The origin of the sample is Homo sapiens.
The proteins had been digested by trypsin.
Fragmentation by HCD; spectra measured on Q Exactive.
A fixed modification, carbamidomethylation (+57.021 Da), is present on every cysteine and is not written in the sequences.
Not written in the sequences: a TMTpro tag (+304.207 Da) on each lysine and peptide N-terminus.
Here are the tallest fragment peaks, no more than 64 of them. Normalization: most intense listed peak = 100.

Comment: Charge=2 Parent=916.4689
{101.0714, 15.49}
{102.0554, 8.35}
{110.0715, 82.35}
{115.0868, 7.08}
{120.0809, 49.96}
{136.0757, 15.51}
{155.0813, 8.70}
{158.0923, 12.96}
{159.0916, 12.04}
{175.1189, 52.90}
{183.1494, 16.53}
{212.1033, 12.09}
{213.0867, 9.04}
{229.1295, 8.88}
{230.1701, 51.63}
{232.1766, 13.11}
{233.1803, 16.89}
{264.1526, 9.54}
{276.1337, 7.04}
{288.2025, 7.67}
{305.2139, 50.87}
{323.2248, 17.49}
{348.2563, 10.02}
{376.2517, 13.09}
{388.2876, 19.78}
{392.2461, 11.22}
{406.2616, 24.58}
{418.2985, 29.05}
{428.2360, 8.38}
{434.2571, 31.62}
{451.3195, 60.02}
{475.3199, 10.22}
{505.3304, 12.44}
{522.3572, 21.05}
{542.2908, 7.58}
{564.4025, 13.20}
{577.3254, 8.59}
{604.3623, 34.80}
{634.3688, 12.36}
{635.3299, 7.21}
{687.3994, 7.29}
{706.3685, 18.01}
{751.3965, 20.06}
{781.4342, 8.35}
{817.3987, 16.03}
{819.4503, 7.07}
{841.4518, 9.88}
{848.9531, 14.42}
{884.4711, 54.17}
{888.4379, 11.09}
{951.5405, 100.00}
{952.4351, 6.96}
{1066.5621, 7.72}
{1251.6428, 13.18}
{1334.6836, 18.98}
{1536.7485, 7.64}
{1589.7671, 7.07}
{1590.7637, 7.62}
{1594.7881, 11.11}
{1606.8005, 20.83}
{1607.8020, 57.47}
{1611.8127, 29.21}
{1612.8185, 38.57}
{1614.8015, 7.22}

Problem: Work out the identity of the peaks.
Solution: imm. Q (101.0714), imm. E (102.0554), imm. F (120.0809), y1-NH3 (158.0923), y1 (175.1189), y2 (288.2025), cleaved tag (305.2139), a1 (406.2616), b1 (434.2571), y5 (634.3688), y6 (781.4342), b5-CH4SO (817.3987), precursor-CH4SO²⁺ (884.4711), b6-CH4SO (888.4379), y8 (951.5405), b6 (952.4351), y9 (1066.5621), y11 (1251.6428), y12-CH4SO (1334.6836)

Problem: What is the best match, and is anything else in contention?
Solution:
1. EM[Oxidation]NADAVFAFQLR - almost certain

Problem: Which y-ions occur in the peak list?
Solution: y1, y2, y5, y6, y8, y9 and y11.

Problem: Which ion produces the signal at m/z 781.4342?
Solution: The m/z 781.4342 peak is y6, meaning the last 6 residues (FAFQLR), charge 1+.